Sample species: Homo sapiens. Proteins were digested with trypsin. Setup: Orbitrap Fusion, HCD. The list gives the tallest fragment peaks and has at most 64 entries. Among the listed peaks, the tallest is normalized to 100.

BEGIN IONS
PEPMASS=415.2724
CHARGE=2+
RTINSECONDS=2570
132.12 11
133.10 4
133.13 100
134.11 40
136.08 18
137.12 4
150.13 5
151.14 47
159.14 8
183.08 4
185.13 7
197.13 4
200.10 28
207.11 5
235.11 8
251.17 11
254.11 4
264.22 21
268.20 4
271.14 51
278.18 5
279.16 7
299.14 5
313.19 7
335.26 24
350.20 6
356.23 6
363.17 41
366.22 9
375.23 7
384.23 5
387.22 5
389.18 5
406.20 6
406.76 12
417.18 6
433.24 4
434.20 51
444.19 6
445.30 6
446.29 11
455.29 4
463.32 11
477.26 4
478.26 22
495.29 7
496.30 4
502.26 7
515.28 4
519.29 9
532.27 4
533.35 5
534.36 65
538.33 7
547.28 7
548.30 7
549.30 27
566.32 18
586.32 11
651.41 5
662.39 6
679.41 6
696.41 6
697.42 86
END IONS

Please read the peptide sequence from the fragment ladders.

The 2+ precursor at m/z 415.2724 corresponds to a neutral mass of 828.530 Da.

y ladder, starting at 19.018 for water plus a proton, read from the C-terminus:
y1 151.14: +132.12 = K(+4.03)
y2 264.22: +113.08 = L/I
y3 335.26: +71.04 = A
y4 463.32: +128.06 = Q
y5 534.36: +71.04 = A
y6 697.42: +163.06 = Y
From the final y ion to the whole peptide (MH+): 132.12 = K(+4.03)

In the b series, reading runs from the N-terminus and begins at a proton (1.007):
b ion 495.29: +494.28 = a gap that this step does not resolve
b ion 566.32: +71.03 = A
b ion 679.41: +113.09 = L/I
Step from the final b ion to the whole peptide (MH+ - H2O): 132.12 = K(+4.03)

The sequence assigned to this spectrum is K[Label:2H(4)]YAQAIK[Label:2H(4)], and its computed mass is 828.531 Da. The ladders do not distinguish L from I.

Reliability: 0.99
Peak annotations: {"133.13": "y1-H2O", "134.11": "y1-NH3", "136.08": "immonium Y", "151.14": "y1", "185.13": "internal AI", "200.10": "internal AQ", "207.11": "internal YA-CO", "235.11": "internal YA", "264.22": "y2", "268.20": "a2", "271.14": "internal AQA", "278.18": "b2-H2O", "279.16": "b2-NH3", "313.19": "internal QAI", "335.26": "y3", "350.20": "b3-NH3", "363.17": "internal YAQ", "384.23": "internal AQAI", "406.76": "p-NH3^2+", "434.20": "internal YAQA", "445.30": "y4-H2O", "446.29": "y4-NH3", "463.32": "y4", "478.26": "b4-NH3", "495.29": "b4", "534.36": "y5", "538.33": "a5", "549.30": "b5-NH3", "566.32": "b5", "651.41": "a6", "662.39": "b6-NH3", "679.41": "b6", "697.42": "y6"}